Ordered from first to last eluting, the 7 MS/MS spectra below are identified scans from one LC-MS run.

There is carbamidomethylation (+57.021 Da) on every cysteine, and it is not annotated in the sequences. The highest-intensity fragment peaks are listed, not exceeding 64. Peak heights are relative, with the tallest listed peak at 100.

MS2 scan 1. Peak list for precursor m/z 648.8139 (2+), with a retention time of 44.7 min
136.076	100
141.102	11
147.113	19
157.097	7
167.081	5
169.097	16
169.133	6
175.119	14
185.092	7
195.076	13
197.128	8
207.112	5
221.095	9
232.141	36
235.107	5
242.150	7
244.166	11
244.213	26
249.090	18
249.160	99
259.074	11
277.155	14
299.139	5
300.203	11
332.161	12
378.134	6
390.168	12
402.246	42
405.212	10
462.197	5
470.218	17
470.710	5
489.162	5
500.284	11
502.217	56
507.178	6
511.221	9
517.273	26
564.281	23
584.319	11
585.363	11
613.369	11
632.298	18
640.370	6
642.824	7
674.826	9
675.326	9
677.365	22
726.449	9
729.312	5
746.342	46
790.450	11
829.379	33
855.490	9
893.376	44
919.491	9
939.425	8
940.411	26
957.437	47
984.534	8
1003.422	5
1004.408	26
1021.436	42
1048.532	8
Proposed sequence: M[Oxidation]TEELLGNM[Oxidation]VK
Conf.: fairly confident, 90%
Theoretical neutral mass: 1295.6101 Da
Intensity explained: 17%
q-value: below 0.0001
Taxon: Entamoeba histolytica
Neutral mass: 1295.613 Da
Peak labels:
136.076	100	?
141.102	11	?
147.113	19	y1
157.097	7	?
167.081	5	?
169.097	16	?
169.133	6	?
175.119	14	?
185.092	7	b2-CH4SO
195.076	13	?
197.128	8	?
207.112	5	?
221.095	9	a2
232.141	36	?
235.107	5	?
242.150	7	?
244.166	11	?
244.213	26	?
249.090	18	b2
249.160	99	?
259.074	11	?
277.155	14	?
299.139	5	?
300.203	11	?
332.161	12	?
378.134	6	b3
390.168	12	?
402.246	42	?
405.212	10	?
462.197	5	?
470.218	17	?
470.710	5	?
489.162	5	b4-H2O
500.284	11	y5-CH4SO
502.217	56	?
507.178	6	b4
511.221	9	?
517.273	26	?
564.281	23	y5
584.319	11	?
585.363	11	?
613.369	11	y6-CH4SO
632.298	18	?
640.370	6	?
642.824	7	?
674.826	9	?
675.326	9	?
677.365	22	y6
726.449	9	y7-CH4SO
729.312	5	?
746.342	46	?
790.450	11	y7
829.379	33	?
855.490	9	y8-CH4SO
893.376	44	?
919.491	9	y8
939.425	8	?
940.411	26	?
957.437	47	?
984.534	8	y9-CH4SO
1003.422	5	?
1004.408	26	?
1021.436	42	?
1048.532	8	y9
Another precursor seems to contribute: YIQM[Oxidation]NDDGIGR (2+, m/z 649.30): y1 175.119, y2 232.141, b2 277.155, y4 402.246, b3 405.212, y5 517.273, y6 632.298, y7 746.342, y8 893.376, y9 1021.436

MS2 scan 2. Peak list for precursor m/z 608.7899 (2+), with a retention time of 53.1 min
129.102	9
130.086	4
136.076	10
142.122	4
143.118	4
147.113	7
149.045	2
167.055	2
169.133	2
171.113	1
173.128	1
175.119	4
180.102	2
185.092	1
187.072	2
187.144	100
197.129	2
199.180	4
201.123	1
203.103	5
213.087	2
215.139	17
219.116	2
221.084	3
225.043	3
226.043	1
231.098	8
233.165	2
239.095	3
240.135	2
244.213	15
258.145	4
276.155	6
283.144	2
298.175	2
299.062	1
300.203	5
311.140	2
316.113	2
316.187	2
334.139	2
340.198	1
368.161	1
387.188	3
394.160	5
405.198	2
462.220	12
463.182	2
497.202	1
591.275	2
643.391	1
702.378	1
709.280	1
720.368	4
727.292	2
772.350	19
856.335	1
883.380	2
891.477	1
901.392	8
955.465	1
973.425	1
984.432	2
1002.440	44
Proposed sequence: TITEYFGEEK
Conf.: confident, 99%
Theoretical neutral mass: 1215.5659 Da
Intensity explained: 77%
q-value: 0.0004
Taxon: Entamoeba histolytica
Neutral mass: 1215.565 Da
Peak labels:
129.102	9	y1-H2O
130.086	4	y1-NH3
136.076	10	Y immonium
142.122	4	?
143.118	4	?
147.113	7	y1
149.045	2	?
167.055	2	?
169.133	2	?
171.113	1	?
173.128	1	?
175.119	4	?
180.102	2	?
185.092	1	?
187.072	2	int(GE)
187.144	100	a2
197.129	2	b2-H2O
199.180	4	?
201.123	1	?
203.103	5	int(TE-CO)
213.087	2	int(TE-H2O)
215.139	17	b2
219.116	2	?
221.084	3	?
225.043	3	?
226.043	1	?
231.098	8	int(TE)
233.165	2	?
239.095	3	?
240.135	2	?
244.213	15	?
258.145	4	y2-H2O
276.155	6	y2
283.144	2	int(YF-CO)
298.175	2	b3-H2O
299.062	1	?
300.203	5	?
311.140	2	int(YF)
316.113	2	int(GEE)
316.187	2	b3
334.139	2	int(FGE)
340.198	1	?
368.161	1	int(YFG)
387.188	3	y3-H2O
394.160	5	int(TEY)
405.198	2	y3
462.220	12	y4
463.182	2	int(FGEE)
497.202	1	int(EYFG)
591.275	2	y5-H2O
643.391	1	?
702.378	1	?
709.280	1	?
720.368	4	?
727.292	2	?
772.350	19	y6
856.335	1	?
883.380	2	y7-H2O
891.477	1	?
901.392	8	y7
955.465	1	?
973.425	1	?
984.432	2	y8-H2O
1002.440	44	y8

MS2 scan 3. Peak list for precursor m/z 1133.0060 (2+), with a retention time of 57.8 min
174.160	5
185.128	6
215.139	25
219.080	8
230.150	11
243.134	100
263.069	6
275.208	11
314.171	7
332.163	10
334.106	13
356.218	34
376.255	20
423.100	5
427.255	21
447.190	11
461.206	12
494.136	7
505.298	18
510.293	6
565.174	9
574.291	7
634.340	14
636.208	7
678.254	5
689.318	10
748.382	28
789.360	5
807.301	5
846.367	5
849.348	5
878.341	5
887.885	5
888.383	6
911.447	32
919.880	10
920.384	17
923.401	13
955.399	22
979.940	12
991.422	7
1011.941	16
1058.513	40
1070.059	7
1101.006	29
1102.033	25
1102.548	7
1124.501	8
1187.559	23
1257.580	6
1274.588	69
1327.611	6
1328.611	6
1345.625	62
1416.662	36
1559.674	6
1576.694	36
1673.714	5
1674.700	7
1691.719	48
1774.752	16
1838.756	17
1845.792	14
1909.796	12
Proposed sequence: IEIAM[Oxidation]DCAASEFYNEETKK
Conf.: confident, 99%
Theoretical neutral mass: 2263.9977 Da
Intensity explained: 92%
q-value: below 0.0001
Taxon: Entamoeba histolytica
Neutral mass: 2263.997 Da
Peak labels:
174.160	5	?
185.128	6	int(IA)
215.139	25	a2
219.080	8	int(AM[Oxidation])
230.150	11	int(TK)
243.134	100	b2
263.069	6	int(M[Oxidation]D)
275.208	11	y2
314.171	7	int(EIA)
332.163	10	int(IAM[Oxidation])
334.106	13	int(AM[Oxidation]D)
356.218	34	b3
376.255	20	y3
423.100	5	int(M[Oxidation]DC)
427.255	21	b4
447.190	11	int(IAM[Oxidation]D)
461.206	12	int(EIAM[Oxidation])
494.136	7	int(AM[Oxidation]DC)
505.298	18	y4
510.293	6	b5-CH4SO
565.174	9	?
574.291	7	b5
634.340	14	y5
636.208	7	?
678.254	5	?
689.318	10	b6
748.382	28	y6
789.360	5	?
807.301	5	?
846.367	5	y14++
849.348	5	b7
878.341	5	?
887.885	5	y15-CH4SO++
888.383	6	y15-CH4SO++ isotope
911.447	32	y7
919.880	10	y15++
920.384	17	b8
923.401	13	y16-CH4SO++
955.399	22	y16++
979.940	12	y17-CH4SO++
991.422	7	b9
1011.941	16	y17++
1058.513	40	y8
1070.059	7	?
1101.006	29	prec-CH4SO++
1102.033	25	?
1102.548	7	?
1124.501	8	prec-NH3++
1187.559	23	y9
1257.580	6	?
1274.588	69	y10
1327.611	6	y11-H2O
1328.611	6	y11-NH3
1345.625	62	y11
1416.662	36	y12
1559.674	6	y13-NH3
1576.694	36	y13
1673.714	5	y14-H2O
1674.700	7	y14-NH3
1691.719	48	y14
1774.752	16	y15-CH4SO
1838.756	17	y15
1845.792	14	y16-CH4SO
1909.796	12	y16

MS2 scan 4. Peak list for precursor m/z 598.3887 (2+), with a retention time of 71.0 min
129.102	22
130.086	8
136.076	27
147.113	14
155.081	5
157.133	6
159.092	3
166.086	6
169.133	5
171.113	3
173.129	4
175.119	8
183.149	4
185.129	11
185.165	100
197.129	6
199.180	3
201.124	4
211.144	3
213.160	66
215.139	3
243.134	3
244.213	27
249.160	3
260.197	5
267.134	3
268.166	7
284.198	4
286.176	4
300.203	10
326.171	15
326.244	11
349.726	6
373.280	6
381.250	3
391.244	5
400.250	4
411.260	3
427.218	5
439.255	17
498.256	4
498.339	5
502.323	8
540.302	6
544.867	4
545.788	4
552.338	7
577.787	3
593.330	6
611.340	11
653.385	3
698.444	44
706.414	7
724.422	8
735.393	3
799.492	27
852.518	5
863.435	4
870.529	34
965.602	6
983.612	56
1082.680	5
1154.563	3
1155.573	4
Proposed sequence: IVLATPVEIIK
Conf.: confident, 99%
Theoretical neutral mass: 1194.7588 Da
Intensity explained: 73%
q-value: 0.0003
Taxon: Entamoeba histolytica
Neutral mass: 1194.763 Da
Peak labels:
129.102	22	y1-H2O
130.086	8	y1-NH3
136.076	27	?
147.113	14	y1
155.081	5	?
157.133	6	int(LA-CO)
159.092	3	?
166.086	6	?
169.133	5	int(PV-CO)
171.113	3	?
173.129	4	?
175.119	8	?
183.149	4	?
185.129	11	int(LA)
185.165	100	a2
197.129	6	int(PV)
199.180	3	?
201.124	4	?
211.144	3	?
213.160	66	b2
215.139	3	int(EI-CO)
243.134	3	int(EI)
244.213	27	?
249.160	3	?
260.197	5	y2
267.134	3	?
268.166	7	int(LAT-H2O)
284.198	4	int(VLA)
286.176	4	int(LAT)
300.203	10	?
326.171	15	int(PVE)
326.244	11	b3
349.726	6	y6++
373.280	6	y3
381.250	3	?
391.244	5	y7-H2O++
400.250	4	y7++
411.260	3	?
427.218	5	int(TPVE)
439.255	17	int(PVEI)
498.256	4	?
498.339	5	?
502.323	8	y4
540.302	6	?
544.867	4	?
545.788	4	?
552.338	7	int(PVEII)
577.787	3	?
593.330	6	?
611.340	11	?
653.385	3	?
698.444	44	y6
706.414	7	?
724.422	8	?
735.393	3	?
799.492	27	y7
852.518	5	y8-H2O
863.435	4	?
870.529	34	y8
965.602	6	y9-H2O
983.612	56	y9
1082.680	5	y10
1154.563	3	?
1155.573	4	?

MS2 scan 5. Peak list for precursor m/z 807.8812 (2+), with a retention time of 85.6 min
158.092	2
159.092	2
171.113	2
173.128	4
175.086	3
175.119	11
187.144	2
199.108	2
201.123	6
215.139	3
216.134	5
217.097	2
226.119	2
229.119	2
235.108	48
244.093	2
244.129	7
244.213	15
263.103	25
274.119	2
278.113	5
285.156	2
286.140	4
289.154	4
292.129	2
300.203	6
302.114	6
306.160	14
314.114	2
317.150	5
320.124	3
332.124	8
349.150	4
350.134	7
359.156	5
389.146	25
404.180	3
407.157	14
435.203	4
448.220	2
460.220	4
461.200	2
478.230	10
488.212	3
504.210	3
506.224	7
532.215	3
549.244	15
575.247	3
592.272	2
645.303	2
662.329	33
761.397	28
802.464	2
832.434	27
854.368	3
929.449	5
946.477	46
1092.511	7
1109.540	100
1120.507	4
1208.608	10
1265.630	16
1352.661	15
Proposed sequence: DFSGVYNAVLNEMR
Conf.: confident, 99%
Theoretical neutral mass: 1613.7508 Da
Intensity explained: 83%
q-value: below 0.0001
Taxon: Entamoeba histolytica
Neutral mass: 1613.748 Da
Peak labels:
158.092	2	y1-NH3
159.092	2	?
171.113	2	int(AV)
173.128	4	?
175.086	3	?
175.119	11	y1
187.144	2	?
199.108	2	?
201.123	6	?
215.139	3	?
216.134	5	?
217.097	2	?
226.119	2	int(SGV-H2O)
229.119	2	?
235.108	48	a2
244.093	2	int(NE)
244.129	7	int(SGV)
244.213	15	?
263.103	25	b2
274.119	2	int(FSG-H2O)
278.113	5	int(YN)
285.156	2	int(NAV)
286.140	4	?
289.154	4	?
292.129	2	int(FSG)
300.203	6	?
302.114	6	?
306.160	14	y2
314.114	2	?
317.150	5	?
320.124	3	?
332.124	8	b3-H2O
349.150	4	int(YNA)
350.134	7	b3
359.156	5	?
389.146	25	b4-H2O
404.180	3	?
407.157	14	b4
435.203	4	y3
448.220	2	int(VYNA)
460.220	4	?
461.200	2	?
478.230	10	a5
488.212	3	b5-H2O
504.210	3	?
506.224	7	b5
532.215	3	y4-NH3
549.244	15	y4
575.247	3	?
592.272	2	?
645.303	2	y5-NH3
662.329	33	y5
761.397	28	y6
802.464	2	?
832.434	27	y7
854.368	3	b8
929.449	5	y8-NH3
946.477	46	y8
1092.511	7	y9-NH3
1109.540	100	y9
1120.507	4	?
1208.608	10	y10
1265.630	16	y11
1352.661	15	y12

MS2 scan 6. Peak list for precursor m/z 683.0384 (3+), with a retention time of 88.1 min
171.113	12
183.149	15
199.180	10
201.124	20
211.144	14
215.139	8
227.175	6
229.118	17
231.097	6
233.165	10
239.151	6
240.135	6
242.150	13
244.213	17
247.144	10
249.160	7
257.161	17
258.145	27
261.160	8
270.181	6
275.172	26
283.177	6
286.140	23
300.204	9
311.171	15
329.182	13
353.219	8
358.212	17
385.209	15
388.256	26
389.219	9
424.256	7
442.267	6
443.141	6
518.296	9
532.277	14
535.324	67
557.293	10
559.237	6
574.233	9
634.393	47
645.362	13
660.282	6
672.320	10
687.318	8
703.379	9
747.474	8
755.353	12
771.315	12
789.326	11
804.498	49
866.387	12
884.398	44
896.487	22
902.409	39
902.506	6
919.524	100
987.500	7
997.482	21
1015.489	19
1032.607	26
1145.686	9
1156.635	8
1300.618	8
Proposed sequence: IGGTIDDTELIDGLVFLQK
Conf.: confident, 99%
Theoretical neutral mass: 2046.0885 Da
Intensity explained: 77%
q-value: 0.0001
Taxon: Entamoeba histolytica
Neutral mass: 2046.093 Da
Peak labels:
171.113	12	b2
183.149	15	?
199.180	10	int(LI-CO)
201.124	20	int(ID-CO)
211.144	14	?
215.139	8	int(TI)
227.175	6	int(LI)
229.118	17	int(ID)
231.097	6	int(TE)
233.165	10	int(FL-CO)
239.151	6	?
240.135	6	?
242.150	13	int(LQ)
244.213	17	?
247.144	10	int(VF)
249.160	7	?
257.161	17	y2-H2O
258.145	27	y2-NH3
261.160	8	int(FL)
270.181	6	int(GLV)
275.172	26	y2
283.177	6	?
286.140	23	int(IDG)
300.204	9	?
311.171	15	b4-H2O
329.182	13	b4
353.219	8	?
358.212	17	?
385.209	15	int(DGLV)
388.256	26	y3
389.219	9	int(FLQ)
424.256	7	b5-H2O
442.267	6	b5
443.141	6	?
518.296	9	y4-NH3
532.277	14	?
535.324	67	y4
557.293	10	b6
559.237	6	?
574.233	9	?
634.393	47	y5
645.362	13	?
660.282	6	?
672.320	10	b7
687.318	8	?
703.379	9	?
747.474	8	y6
755.353	12	b8-H2O
771.315	12	?
789.326	11	?
804.498	49	y7
866.387	12	?
884.398	44	b9-H2O
896.487	22	?
902.409	39	b9
902.506	6	y8-NH3
919.524	100	y8
987.500	7	a10
997.482	21	b10-H2O
1015.489	19	b10
1032.607	26	y9
1145.686	9	y10
1156.635	8	?
1300.618	8	b13

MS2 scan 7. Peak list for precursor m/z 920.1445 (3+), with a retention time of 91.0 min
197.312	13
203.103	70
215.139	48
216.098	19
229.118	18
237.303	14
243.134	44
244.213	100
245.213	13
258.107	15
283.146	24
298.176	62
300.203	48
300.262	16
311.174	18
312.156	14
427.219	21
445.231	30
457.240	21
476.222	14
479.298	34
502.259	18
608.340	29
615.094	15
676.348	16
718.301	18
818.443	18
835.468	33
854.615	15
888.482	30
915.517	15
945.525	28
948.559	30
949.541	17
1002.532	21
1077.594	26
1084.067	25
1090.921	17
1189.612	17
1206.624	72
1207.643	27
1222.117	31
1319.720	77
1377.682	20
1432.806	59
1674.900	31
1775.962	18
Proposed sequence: TTLEFYDLTNQLLEEINIEGFKK
Conf.: confident, 99%
Theoretical neutral mass: 2757.4113 Da
Intensity explained: 59%
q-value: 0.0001
Taxon: Entamoeba histolytica
Neutral mass: 2757.412 Da
Peak labels:
197.312	13	?
203.103	70	b2
215.139	48	int(TL)
216.098	19	int(TN)
229.118	18	int(DL)
237.303	14	?
243.134	44	int(LE)
244.213	100	?
245.213	13	?
258.107	15	?
283.146	24	?
298.176	62	b3-H2O
300.203	48	?
300.262	16	?
311.174	18	?
312.156	14	?
427.219	21	b4-H2O
445.231	30	b4
457.240	21	int(LTNQ)
476.222	14	?
479.298	34	y4
502.259	18	?
608.340	29	y5
615.094	15	?
676.348	16	?
718.301	18	?
818.443	18	y7-NH3
835.468	33	y7
854.615	15	?
888.482	30	y15++
915.517	15	?
945.525	28	?
948.559	30	y8
949.541	17	?
1002.532	21	y17++
1077.594	26	y9
1084.067	25	y18++
1090.921	17	?
1189.612	17	y10-NH3
1206.624	72	?
1207.643	27	?
1222.117	31	y20++
1319.720	77	y11
1377.682	20	?
1432.806	59	y12
1674.900	31	y14
1775.962	18	y15

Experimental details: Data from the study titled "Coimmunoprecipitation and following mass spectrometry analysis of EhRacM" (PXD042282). In terms of species, the sample is from Entamoeba histolytica HM-1:IMSS. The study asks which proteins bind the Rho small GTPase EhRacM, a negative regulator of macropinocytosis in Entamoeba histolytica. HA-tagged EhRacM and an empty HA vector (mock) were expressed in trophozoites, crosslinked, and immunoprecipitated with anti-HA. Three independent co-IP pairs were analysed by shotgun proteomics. The sample: strain: HM-1:IMSS; material: trophozoites; genotype: empty vector (pEhEx-HA mock); treatment: DSP crosslinking; medium: BIS medium; extract: anti-HA co-immunoprecipitation eluate. The protein sample was treated with trypsin for digestion. MS used: Orbitrap Fusion Lumos.